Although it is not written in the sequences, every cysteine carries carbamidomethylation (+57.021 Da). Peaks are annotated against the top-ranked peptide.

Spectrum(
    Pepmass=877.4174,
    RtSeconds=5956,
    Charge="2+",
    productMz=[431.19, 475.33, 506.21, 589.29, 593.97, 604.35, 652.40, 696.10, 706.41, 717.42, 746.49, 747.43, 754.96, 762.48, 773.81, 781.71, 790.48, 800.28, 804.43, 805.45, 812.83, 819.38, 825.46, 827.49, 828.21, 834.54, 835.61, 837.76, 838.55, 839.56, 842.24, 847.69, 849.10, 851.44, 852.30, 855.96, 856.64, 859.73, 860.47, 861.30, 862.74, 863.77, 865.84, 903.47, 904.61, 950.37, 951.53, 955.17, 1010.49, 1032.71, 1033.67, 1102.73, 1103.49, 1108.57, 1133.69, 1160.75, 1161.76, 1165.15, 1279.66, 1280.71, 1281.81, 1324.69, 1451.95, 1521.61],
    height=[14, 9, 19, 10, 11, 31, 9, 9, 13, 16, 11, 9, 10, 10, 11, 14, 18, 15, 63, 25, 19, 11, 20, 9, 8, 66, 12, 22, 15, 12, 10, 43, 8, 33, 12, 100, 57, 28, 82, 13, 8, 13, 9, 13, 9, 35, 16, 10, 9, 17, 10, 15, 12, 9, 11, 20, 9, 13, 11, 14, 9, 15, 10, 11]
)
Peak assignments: [(475.33, "y4"), (604.35, "y5"), (717.42, "y6"), (804.43, "y7"), (903.47, "y8"), (1032.71, "y9"), (1160.75, "y10"), (754.96, "y13++"), (431.19, "b4"), (851.44, "b7"), (950.37, "b8"), (1279.66, "b11"), (805.45, "y7 iso1"), (852.30, "b7 iso1"), (904.61, "y8 iso1"), (951.53, "b8 iso1"), (1033.67, "y9 iso1"), (1161.76, "y10 iso1")]
Candidate sequences: {"(+43.01)-SDNAYQEVSLEQLSK": "fairly confident"}
Mods: carbamylation on the N-terminus
Intensity explained: 29%
Cleavages seen: 9 of 14
From protein: Fe(3+)-citrate-binding protein YfmC (yfmC, O34348)
Taxon: Bacillus subtilis
Measured neutral mass: 1752.820 Da

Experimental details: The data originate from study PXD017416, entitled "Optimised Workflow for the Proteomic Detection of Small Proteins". Sample: Bacillus subtilis subsp. subtilis str. 168. Sample details: strain: 168 trp+; material: cells; extract: Lys-C digest; method: LTQ Orbitrap Elite, CID. Fragmentation was carried out by CID. Expect fragment mass errors of up to 0.5 m/z.